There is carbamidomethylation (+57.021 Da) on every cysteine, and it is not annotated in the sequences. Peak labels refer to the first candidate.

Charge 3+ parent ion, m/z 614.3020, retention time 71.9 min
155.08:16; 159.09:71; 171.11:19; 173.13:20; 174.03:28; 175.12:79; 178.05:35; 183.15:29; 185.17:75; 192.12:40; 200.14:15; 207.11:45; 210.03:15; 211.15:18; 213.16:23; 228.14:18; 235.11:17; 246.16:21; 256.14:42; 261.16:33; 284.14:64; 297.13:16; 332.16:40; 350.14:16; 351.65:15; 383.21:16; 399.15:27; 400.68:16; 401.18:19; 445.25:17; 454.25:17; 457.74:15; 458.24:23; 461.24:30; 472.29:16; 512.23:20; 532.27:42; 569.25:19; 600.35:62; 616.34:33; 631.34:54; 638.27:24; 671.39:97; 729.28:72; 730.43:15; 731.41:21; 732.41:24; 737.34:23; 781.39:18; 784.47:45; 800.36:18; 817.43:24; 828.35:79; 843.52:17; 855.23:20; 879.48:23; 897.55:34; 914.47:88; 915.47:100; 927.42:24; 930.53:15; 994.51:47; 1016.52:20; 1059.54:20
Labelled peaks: Imm-W at 159.09, y2 at 261.16, int. VPW at 383.21, b3 at 399.15, int. PWVA at 454.25, y8^2+ at 457.74, y4 at 461.24, b4 at 512.23, y5 at 532.27, b5 at 569.25, y6 at 631.34, b6 at 729.28, a7 at 800.36, y7 at 817.43, b7 at 828.35, y8 at 914.47, y8 isotope at 915.47, b8 at 927.42
Top candidate: CTHLGCVVPWVAAENK, confident, 99%
Mods: only the fixed ones | Calculated monoisotopic mass: 1839.8760 Da | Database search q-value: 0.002 | Source protein: Cytochrome b6-f complex iron-sulfur subunit, chloroplastic (petC, P49728) | Residues: 134-149 | Measured neutral mass: 1839.884 Da | Specificity: one end was not made by the enzyme | Order not fixed by the main ion series: C1-H3, A13-E14, N15-K16

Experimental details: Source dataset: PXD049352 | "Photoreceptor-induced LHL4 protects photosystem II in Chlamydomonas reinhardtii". The sample under study is from Chlamydomonas reinhardtii. Digest: trypsin. These spectra were measured on Orbitrap Exploris 480.